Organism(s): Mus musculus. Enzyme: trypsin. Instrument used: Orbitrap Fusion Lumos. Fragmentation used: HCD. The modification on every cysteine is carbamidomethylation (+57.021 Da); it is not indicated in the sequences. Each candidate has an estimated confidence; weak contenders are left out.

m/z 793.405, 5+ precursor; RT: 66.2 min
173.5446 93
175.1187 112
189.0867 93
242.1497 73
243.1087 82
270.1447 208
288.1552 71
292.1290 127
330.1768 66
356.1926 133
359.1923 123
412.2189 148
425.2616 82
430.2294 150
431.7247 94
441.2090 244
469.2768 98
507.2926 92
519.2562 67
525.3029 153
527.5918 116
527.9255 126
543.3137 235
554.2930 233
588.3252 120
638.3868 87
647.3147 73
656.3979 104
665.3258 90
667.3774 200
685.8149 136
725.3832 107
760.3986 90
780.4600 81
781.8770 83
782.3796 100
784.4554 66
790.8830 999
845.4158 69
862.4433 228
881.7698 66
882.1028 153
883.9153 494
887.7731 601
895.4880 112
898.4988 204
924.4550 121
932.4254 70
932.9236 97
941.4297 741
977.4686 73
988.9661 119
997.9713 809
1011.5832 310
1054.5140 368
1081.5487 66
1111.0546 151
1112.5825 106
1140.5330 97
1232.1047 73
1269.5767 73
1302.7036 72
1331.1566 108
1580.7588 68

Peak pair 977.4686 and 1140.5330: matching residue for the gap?
The two peaks differ by 163.0644; this matches tyrosine (Y), residue mass 163.0633.

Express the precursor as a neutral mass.
Taking the proton mass 1.00728 off the m/z and then multiplying by 5 gives 3961.989 Da.

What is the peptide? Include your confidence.
STVAALLQNLYQPTGGQLLLDGEPLTEYDHHYLHR
Confidence: 0.99
Runners-up: -

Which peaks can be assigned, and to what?
y1: 175.1187
b2: 189.0867
internal LQ: 242.1497
internal QN: 243.1087
b3-H2O: 270.1447
b3: 288.1552
internal YQ: 292.1290
internal LQN: 356.1926
b4: 359.1923
b5-H2O: 412.2189
y3: 425.2616
b5: 430.2294
y6 2+: 431.7247
internal PTGGQ: 441.2090
internal LLQN: 469.2768
internal QNLY: 519.2562
b6-H2O: 525.3029
y12 3+: 527.5918
y12 3+ M+1: 527.9255
b6: 543.3137
internal PTGGQL: 554.2930
y4: 588.3252
b7-H2O: 638.3868
b7: 656.3979
y10 2+: 685.8149
y5: 725.3832
y12-H2O 2+: 781.8770
y12-H2O 2+ M+1: 782.3796
b8: 784.4554
y12 2+: 790.8830
y6-NH3: 845.4158
y6: 862.4433
y14 2+: 883.9153
y23 3+: 887.7731
b9: 898.4988
y15-H2O 2+: 932.4254
y15-NH3 2+: 932.9236
y15 2+: 941.4297
y7: 977.4686
y16-H2O 2+: 988.9661
y16 2+: 997.9713
b10: 1011.5832
y17 2+: 1054.5140
y18 2+: 1111.0546
y8: 1140.5330
y21 2+: 1232.1047
y9: 1269.5767
b12: 1302.7036
y23 2+: 1331.1566
y12: 1580.7588

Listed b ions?
b2, b3, b4, b5, b6, b7, b8, b9, b10 and b12.

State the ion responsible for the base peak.
At m/z 790.8830: y12 2+, corresponding to the last 12 residues (PLTEYDHHYLHR), charge 2+.